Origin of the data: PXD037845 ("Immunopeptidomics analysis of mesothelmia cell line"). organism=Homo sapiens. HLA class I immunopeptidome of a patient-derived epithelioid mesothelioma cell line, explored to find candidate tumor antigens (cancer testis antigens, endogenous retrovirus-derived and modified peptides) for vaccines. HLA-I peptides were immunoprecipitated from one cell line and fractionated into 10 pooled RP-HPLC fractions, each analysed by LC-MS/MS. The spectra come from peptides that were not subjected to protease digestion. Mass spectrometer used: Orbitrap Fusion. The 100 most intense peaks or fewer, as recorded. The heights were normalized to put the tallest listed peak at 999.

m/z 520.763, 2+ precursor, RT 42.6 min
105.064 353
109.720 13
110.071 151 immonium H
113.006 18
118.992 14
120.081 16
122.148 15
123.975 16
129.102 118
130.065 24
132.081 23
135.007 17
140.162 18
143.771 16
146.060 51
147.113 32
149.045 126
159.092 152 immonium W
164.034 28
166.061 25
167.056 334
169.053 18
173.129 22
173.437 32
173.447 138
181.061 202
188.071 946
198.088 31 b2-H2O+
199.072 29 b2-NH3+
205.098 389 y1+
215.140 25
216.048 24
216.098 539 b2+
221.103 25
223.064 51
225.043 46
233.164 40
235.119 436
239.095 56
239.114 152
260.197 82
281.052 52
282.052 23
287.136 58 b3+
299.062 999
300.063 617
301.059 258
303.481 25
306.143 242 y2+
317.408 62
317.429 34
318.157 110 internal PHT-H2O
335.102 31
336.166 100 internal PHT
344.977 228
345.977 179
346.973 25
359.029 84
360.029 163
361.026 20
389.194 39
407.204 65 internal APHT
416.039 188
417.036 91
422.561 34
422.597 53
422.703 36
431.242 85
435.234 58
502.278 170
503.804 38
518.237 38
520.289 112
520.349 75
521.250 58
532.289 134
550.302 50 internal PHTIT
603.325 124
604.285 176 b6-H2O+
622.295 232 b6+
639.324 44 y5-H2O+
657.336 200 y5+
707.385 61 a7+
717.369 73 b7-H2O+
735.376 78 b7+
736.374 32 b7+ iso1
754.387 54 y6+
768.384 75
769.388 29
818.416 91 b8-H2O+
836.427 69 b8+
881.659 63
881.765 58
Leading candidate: SQAPHTITW, probability 0.99
Monoisotopic mass: 1039.5087 Da; Bonds covered: 6 of 8; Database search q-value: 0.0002; Source protein: Basement membrane-specific heparan sulfate proteoglycan core protein (HSPG2, P98160); Species: Homo sapiens; Measured neutral mass: 1039.511 Da